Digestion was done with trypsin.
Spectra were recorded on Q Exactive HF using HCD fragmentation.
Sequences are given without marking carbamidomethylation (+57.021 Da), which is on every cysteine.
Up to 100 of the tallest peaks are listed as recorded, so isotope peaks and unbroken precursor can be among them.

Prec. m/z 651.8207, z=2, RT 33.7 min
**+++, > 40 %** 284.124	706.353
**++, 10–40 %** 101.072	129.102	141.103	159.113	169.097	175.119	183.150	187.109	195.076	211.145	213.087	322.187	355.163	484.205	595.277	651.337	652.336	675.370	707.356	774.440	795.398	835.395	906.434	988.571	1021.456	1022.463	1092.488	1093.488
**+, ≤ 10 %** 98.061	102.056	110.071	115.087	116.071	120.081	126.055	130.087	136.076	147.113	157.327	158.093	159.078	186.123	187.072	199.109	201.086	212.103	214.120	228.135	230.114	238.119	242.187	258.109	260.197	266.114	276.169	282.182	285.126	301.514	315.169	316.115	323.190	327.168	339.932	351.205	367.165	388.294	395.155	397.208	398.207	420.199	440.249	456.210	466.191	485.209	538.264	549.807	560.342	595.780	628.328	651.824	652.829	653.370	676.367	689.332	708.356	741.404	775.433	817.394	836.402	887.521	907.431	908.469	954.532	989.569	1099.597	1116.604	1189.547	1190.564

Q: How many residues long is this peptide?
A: It has 12 residues.

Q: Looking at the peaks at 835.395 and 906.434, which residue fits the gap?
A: The separation is 71.039, consistent with alanine (A) at residue mass 71.037.

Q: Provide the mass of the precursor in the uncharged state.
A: Take the m/z, subtract 1.00728, multiply what remains by 2, and you get 1301.627 Da.

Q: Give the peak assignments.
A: y1 175.119, y2 322.187, y4 538.264, y6 706.353, y7 835.395, y8 906.434, y9 1021.456, y10 1092.488, y11 1189.547, y11(2+) 595.277, b2 211.145, b3 282.182, b4 397.208, y1-NH3 158.093, y6-NH3 689.332, y7-H2O 817.394, a2 183.150, prec(2+) 651.824, int ADA 258.109, int PAD 284.124, int DAE 316.115, int PADA 355.163, int PADAE 484.205, Imm-E 102.056, Imm-F 120.081, int PAD iso1 285.126, y2 iso1 323.190, int PADAE iso1 485.209, y11(2+) iso1 595.780, y6 iso1 707.356, y6 iso2 708.356, y7 iso1 836.402, y8 iso1 907.431, y9 iso1 1022.463, y10 iso1 1093.488

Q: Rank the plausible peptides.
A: IPADAEPASEFR
Assignment confidence: high, 99%
Next best: nothing close
Probably mixed in: SVQTLVDGDKLK/2 at m/z 651.87, with y1 147.113, b2 187.109, y2 260.197, y3 388.294, y5 560.342, y6 675.370, y7 774.440, y8 887.521, y9 988.571